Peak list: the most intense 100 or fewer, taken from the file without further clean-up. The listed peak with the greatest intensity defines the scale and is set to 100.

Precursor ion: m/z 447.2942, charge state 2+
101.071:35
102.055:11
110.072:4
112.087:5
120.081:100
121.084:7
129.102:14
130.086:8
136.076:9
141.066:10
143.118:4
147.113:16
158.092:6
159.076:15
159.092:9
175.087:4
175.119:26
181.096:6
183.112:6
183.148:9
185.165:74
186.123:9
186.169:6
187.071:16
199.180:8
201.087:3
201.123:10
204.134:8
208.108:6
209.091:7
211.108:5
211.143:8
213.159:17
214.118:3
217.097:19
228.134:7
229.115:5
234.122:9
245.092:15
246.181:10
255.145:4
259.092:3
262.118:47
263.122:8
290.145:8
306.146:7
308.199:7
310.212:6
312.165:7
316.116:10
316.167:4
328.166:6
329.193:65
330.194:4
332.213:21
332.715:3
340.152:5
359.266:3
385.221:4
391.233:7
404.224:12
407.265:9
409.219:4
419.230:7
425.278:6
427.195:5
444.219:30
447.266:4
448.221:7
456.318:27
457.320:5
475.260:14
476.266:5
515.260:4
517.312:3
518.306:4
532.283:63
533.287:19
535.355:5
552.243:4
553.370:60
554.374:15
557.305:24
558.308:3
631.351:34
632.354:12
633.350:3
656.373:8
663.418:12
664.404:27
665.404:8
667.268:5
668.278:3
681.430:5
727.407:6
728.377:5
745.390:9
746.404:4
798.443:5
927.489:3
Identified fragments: y1 +K 147.11; y2 +V 246.18; y3 +L 359.27; y4 +P 456.32; y5 +P 553.37; y6 +Q 681.43; b2 +LV 213.16; y1-H2O 129.10; y1-NH3 130.09; y6-NH3 664.40; b5-H2O 517.31; a2 185.17; PPL internal 308.20; PLV internal 310.21; PPLV internal 407.27; imm. Q 101.07; a2 isotope 186.17; y4 isotope 457.32; y5 isotope 554.37; y6-NH3 isotope 665.40
Ranked matches:
1. LVQPPLVK (very high)
Modified residues: none
Chemical formula: C43H76N10O10
Mass error: -0.8 ppm
Explained intensity: 28%
From protein: tRNA (guanine-N(7)-)-methyltransferase (trmB, Q1LJU9)
Location: 179-186
Measured neutral mass: 892.574 Da
Residues the ladder does not order: L1-V2
Probably mixed in: GEEVEAAVIDGPR [z=3] - y1 175.12; b2 187.07; b3 316.12; y3 329.19; y4 444.22; y5 557.31; y6 656.37; y7 727.41; y8 798.44; y9 927.49

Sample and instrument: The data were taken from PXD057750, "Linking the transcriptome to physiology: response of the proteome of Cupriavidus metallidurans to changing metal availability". The sample was taken from Cupriavidus metallidurans CH34. Conditions of this sample: medium: Tris-buffered mineral salt medium with sodium gluconate. The sample was digested using trypsin. Spectra were recorded on Orbitrap Exploris 480 using HCD fragmentation.